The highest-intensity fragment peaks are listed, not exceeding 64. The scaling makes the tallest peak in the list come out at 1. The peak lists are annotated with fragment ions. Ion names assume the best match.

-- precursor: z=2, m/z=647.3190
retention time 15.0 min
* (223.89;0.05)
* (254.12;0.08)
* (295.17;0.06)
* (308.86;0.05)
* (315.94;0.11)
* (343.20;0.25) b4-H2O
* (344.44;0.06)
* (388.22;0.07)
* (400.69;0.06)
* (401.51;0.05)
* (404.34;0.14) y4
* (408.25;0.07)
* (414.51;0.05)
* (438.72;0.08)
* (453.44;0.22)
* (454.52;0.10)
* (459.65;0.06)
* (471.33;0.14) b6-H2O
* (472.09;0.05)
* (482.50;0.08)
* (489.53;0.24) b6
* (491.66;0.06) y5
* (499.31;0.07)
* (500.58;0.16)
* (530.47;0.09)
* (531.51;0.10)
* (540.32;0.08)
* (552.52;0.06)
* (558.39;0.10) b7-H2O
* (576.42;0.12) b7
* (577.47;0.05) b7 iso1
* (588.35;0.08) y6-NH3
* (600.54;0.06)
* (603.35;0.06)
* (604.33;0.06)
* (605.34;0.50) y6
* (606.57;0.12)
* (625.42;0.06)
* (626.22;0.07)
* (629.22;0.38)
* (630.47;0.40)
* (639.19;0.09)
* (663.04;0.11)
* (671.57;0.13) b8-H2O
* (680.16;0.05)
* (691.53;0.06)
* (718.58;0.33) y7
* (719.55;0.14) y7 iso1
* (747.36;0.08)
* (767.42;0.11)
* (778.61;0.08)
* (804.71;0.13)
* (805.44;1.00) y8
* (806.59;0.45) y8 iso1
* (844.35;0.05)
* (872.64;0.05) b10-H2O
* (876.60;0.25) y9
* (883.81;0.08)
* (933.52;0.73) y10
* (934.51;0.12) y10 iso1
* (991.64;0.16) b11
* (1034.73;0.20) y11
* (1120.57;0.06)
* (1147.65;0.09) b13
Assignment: DGSTGASINSTGVK
How sure: 99%
Elemental formula: C51H88N16O23
Theoretical neutral mass: 1292.6208 Da
Precursor error: +2.0 ppm
Bond coverage: 10 of 13
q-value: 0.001
Source protein: Lipoprotein (SLIV_21720, A0ABN4DVC3)
Protein positions: 60-73
Organism: Streptomyces lividans
Neutral mass: 1292.623 Da
Stretches of unproven order: D1-S3, G12-V13

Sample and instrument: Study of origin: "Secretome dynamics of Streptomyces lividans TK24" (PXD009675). Sample species: Streptomyces lividans TK24. Experimental condition: strain: TK24; material: culture supernatant (secretome); medium: minimal medium; time: late-log exponential phase; method: in-solution digestion. Digest: trypsin. Fragmented using CID. Fragments were measured at unit resolution, so match them within 0.5 m/z.